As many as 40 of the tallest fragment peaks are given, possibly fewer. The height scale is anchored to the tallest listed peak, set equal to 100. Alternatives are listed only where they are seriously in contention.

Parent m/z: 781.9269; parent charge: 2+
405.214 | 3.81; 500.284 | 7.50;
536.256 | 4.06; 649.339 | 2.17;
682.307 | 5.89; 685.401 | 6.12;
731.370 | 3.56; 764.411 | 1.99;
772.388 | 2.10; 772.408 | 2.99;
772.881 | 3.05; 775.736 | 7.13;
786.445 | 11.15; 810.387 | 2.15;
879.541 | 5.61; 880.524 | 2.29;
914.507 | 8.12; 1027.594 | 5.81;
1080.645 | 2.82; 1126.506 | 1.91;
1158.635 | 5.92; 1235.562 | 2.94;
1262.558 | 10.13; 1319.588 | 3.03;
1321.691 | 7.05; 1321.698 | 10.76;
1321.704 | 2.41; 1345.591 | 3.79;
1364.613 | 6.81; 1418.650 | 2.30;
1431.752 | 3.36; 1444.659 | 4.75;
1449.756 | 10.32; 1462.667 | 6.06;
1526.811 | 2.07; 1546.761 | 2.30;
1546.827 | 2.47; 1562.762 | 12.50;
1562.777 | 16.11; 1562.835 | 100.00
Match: IQYMLQTGKPLRN[+0.9840] (95%)
Monoisotopic mass: 1561.8286 Da
Explained intensity: 57%
Bonds covered: 8 of 12
Source protein: 3-hydroxyacyl-CoA dehydrogenase/enoyl-CoA hydratase family protein (D1632_10440, A0A3M7LD80)
Precursor neutral mass: 1561.839 Da
Order taken from the database: G8-K9, P10-N13
Peak identities: y4 (500.284), y6 (685.401), y7 (786.445), y8 (914.507), y9 (1027.594), y10 (1158.635), y11 (1321.691), y12 (1449.756), b3 (405.214), b4 (536.256), b5 (649.339), y12-H2O (1431.752), precursor (1562.835)

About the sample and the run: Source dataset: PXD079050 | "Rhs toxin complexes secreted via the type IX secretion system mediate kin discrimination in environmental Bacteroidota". Derived from Chryseobacterium nematophagum. Sample conditions: material: culture supernatant (secreted proteins); time: overnight culture; extract: TCA precipitation. Protease for the digest: trypsin. Instrument used: timsTOF HT.